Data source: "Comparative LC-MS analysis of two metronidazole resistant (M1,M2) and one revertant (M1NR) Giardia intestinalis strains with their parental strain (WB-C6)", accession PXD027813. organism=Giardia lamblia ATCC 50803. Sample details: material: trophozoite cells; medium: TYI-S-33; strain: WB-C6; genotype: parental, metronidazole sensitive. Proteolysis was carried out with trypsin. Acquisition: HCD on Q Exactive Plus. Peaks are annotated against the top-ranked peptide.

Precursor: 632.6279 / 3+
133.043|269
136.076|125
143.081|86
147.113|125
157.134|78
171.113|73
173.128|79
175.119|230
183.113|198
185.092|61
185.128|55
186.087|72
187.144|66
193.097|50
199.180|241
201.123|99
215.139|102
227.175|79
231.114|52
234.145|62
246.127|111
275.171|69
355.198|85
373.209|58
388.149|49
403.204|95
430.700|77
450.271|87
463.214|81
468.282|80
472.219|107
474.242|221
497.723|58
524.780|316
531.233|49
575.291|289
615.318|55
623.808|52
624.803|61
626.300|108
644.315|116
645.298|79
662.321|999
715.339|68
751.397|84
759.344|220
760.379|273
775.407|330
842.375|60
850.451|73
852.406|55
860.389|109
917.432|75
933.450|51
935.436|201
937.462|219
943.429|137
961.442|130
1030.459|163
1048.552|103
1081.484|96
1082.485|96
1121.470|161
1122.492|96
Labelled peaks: 175.119 = y1, 403.204 = y3, 474.242 = y4, 575.291 = y5, 662.321 = y6, 775.407 = y7, 935.436 = y8, 531.233 = b4, 644.315 = b5, 759.344 = b6, 860.389 = b7, 430.700 = b7(2+), 961.442 = b8, 1121.470 = b9, 645.298 = y6-17, 917.432 = y8-18, 626.300 = b5-18, 842.375 = b7-18, 943.429 = b8-18, 472.219 = b8-18(2+), 933.450 = a8, 173.128 = int. IS-28, 183.113 = int. IS-18, 186.087 = int. AN, 201.123 = int. IS, 373.209 = int. ISTA, 133.043 = imm(C(cam))
Top candidate: MRENLDTTC[+57.0215]ISTANNR
Chance of being right: 0.99
PTMs: carbamidomethylation on C9; Chemical formula: C73H126N26O29S2; Error: -0.4 ppm; Intensity explained: 56%; Bonds covered: 11 of 15; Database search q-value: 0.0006; From protein: Ankyrin repeat protein 1 (GL50803_0017551, A8BPT2); Protein's organism: Giardia intestinalis; Observed mass: 1894.862 Da